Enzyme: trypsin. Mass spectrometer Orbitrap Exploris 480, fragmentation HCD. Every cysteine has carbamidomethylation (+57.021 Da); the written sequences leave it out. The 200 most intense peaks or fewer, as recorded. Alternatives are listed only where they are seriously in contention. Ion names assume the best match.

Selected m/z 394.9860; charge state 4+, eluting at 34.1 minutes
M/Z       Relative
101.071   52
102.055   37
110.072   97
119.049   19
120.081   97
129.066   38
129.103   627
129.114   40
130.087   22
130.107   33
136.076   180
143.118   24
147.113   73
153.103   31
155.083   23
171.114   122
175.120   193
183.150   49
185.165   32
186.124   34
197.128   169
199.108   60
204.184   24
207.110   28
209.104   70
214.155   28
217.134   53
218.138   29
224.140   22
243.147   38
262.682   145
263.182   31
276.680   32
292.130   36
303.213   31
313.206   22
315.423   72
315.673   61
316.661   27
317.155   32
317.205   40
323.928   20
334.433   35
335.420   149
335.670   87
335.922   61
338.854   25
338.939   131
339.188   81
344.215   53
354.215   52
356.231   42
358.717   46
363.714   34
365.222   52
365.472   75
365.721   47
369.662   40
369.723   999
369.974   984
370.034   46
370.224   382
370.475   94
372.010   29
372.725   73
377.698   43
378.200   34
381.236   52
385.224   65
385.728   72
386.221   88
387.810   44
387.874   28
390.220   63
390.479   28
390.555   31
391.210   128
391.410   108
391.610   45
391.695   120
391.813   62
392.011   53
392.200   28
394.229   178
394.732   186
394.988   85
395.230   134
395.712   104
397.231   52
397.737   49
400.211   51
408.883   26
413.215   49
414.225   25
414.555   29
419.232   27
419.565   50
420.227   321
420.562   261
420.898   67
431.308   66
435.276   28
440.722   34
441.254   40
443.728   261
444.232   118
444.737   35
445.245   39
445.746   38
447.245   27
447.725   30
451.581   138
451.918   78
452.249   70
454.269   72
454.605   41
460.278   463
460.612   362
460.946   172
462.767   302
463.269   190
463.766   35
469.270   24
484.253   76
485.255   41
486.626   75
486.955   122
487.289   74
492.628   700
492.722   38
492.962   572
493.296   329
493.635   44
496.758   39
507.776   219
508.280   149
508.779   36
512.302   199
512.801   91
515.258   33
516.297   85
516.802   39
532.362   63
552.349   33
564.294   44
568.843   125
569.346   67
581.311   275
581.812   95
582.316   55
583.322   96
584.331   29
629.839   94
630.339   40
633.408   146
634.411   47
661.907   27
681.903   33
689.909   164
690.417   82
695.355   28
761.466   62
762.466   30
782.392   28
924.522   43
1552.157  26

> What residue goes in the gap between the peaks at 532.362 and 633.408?
A residue mass of 101.048, that of threonine (T), matches the observed gap of 101.046.

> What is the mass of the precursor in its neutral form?
First m/z − 1.00728, then × 4: 1575.915 Da.

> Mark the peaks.
y1+ +R 175.120, y2+ +K 303.213, y3+ +K 431.308, y4+ +T 532.362, y5+ +T 633.408, y5++ 317.205, y6+ +Q 761.466, y6++ 381.236, y7+ +Y 924.522, y7++ 462.767, y8++ +V 512.302, y9++ +L 568.843, y12++ +GGK 689.909, y12+++ 460.278, y13+++ +P 492.628, y13++++ 369.723, b2+ +TP 199.108, b5+ +GGK 441.254, y6-NH3++ 372.725, a2+ 171.114, precursor-H2O++++ 390.479, precursor++++ 394.988, int(GGK) 243.147, int(GGKL) 356.231, int(PGGKLV) 552.349, immonium Q 101.071, immonium R 129.114, immonium Y 136.076, y13++++ 13C 369.974, y13++++ 13C2 370.224, y13++++ 13C3 370.475, y12+++ 13C 460.612, y12+++ 13C2 460.946, y7++ 13C 463.269, y7++ 13C2 463.766, y13+++ 13C 492.962, y13+++ 13C2 493.296, y13+++ 13C3 493.635, y8++ 13C 512.801, y9++ 13C 569.346, y5+ 13C 634.411, y12++ 13C 690.417, y6+ 13C 762.466

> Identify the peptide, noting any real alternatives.
TPGGKLVYQTTKKR
How sure: 0.99